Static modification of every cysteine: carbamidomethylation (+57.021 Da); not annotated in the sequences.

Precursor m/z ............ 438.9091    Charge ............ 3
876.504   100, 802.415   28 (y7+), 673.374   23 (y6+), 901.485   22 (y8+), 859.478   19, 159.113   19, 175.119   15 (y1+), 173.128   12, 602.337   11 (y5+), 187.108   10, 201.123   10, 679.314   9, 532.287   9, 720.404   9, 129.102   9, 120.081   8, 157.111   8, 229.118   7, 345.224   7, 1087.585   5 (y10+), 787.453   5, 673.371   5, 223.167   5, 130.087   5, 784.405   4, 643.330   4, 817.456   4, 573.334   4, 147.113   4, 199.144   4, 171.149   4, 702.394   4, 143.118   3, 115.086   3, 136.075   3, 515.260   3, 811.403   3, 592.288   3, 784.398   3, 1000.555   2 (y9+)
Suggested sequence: GGISVVEAANNKR (prob. 0.99)
Modified residues: none
Formula: C54H95N19O19
Theoretical neutral mass: 1313.7052 Da
Precursor mass error: +0.2 ppm
Cleavages seen: 7 of 12
Observed mass: 1313.705 Da

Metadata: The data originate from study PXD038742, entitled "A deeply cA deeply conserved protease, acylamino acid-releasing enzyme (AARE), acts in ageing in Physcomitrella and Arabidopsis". Sample conditions: organism: Physcomitrella patens. The peptides result from digestion with trypsin. Recorded on Q Exactive.